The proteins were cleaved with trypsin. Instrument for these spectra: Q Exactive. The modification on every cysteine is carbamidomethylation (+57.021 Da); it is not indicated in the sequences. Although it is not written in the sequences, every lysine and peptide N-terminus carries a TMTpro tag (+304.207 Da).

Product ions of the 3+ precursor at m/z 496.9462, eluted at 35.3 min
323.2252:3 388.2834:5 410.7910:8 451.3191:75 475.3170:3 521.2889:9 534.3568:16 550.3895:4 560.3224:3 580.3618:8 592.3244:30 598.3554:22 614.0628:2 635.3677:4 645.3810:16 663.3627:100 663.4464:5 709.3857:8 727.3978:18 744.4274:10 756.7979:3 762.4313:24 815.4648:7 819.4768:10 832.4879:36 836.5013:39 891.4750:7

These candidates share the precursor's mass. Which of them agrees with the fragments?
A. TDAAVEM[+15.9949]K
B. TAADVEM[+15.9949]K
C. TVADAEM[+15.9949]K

A, TDAAVEM[+15.9949]K.

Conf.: very strong
What each peak is: 663.3627 b4; 451.3191 y1; 592.3244 b3; 762.4313 b5; 598.3554 y2; 727.3978 y3; 534.3568 y2-64; 744.4274 b5-18; 521.2889 b2; 709.3857 y3-18; 891.4750 b6; 635.3677 a4